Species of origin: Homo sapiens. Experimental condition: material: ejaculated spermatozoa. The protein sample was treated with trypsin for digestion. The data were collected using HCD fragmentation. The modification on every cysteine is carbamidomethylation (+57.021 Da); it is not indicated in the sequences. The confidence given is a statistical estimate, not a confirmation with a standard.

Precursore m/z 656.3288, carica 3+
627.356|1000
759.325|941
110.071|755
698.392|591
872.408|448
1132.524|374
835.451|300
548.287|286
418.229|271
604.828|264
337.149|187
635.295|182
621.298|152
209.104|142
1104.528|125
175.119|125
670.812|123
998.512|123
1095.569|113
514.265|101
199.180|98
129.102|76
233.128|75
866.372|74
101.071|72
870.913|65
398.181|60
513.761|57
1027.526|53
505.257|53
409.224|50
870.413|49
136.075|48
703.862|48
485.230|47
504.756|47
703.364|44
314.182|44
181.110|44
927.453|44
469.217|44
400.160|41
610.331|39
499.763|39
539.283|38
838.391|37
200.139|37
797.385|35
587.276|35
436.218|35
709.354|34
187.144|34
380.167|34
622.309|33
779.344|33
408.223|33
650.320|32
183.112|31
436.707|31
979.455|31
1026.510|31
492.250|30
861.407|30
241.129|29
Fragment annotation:
y1 +R	175.12
y5	627.36
y5++	314.18
y6 +A	698.39
y7 +H	835.45
y7++	418.23
y8 +Y	998.51
y8++	499.76
y9 +P	1095.57
y9++	548.29
y10++ +I	604.83
b5	587.28
b7 +GD	759.33
b7++	380.17
b8 +I	872.41
b8++	436.71
b9++ +P	485.23
b10 +Y	1132.52
b11++ +H	635.30
b12++ +A	670.81
y5-NH3	610.33
b2-NH3	241.13
b15-H2O++	838.39
a10	1104.53
prec-H2O+++	650.32
internal-HA-CO	181.11
internal-HA	209.10
internal-PYH	398.18
internal-PYHA	469.22
imm(Q)	101.07
imm(H)	110.07
imm(Y)	136.08
Peptide matches:
- TRAEEGDIPYHAPQQVR (0.99)
Precursor error: -0.6 ppm
Intensity explained: 79%
Bond coverage: 8 of 16
Source protein: IQ domain-containing protein N (IQCN, Q9H0B3)
Location: 156-172
Taxon: Homo sapiens
Stretches of unproven order: T1-E5, G6-D7, P13-V16